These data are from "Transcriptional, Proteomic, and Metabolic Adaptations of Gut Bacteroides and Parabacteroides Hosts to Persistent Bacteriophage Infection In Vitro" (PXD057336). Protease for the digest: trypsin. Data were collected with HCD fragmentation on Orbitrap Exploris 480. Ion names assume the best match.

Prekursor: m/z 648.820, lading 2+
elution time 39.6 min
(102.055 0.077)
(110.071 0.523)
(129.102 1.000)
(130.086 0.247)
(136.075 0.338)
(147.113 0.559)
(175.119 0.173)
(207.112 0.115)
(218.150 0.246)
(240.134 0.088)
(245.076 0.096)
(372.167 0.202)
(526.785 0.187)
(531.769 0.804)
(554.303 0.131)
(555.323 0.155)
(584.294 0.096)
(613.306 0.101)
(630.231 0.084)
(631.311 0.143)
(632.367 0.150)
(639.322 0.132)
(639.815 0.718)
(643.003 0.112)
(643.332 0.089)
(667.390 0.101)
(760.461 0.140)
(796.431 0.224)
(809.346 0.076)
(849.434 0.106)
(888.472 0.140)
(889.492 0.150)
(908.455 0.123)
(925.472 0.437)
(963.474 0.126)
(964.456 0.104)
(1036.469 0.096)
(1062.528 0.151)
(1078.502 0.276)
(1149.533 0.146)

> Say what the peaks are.
175.119	y1
554.303	y4
667.390	y5
796.431	y6
925.472	y7
1062.528	y8
531.769	y8++
613.306	y9++
372.167	b3
908.455	y7-NH3
207.112	a2
639.815	prec-H2O++
102.055	immonium E
110.071	immonium H
136.075	immonium Y

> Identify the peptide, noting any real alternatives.
AYHEELHIER - confident

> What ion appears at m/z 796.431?
At m/z 796.431 the ion is y6, which denotes the last 6 residues (ELHIER), charge 1+.

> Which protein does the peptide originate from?
Ribosomal protein uS12 methylthiotransferase RimO (rimO, A0A414LAI6, Bacteroides intestinalis), residues 120 to 129; the same sequence is also encoded elsewhere (other genes: 1).

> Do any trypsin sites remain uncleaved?
No missed cleavages.

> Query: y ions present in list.
y1, y4, y5, y6, y7, y8 and y9.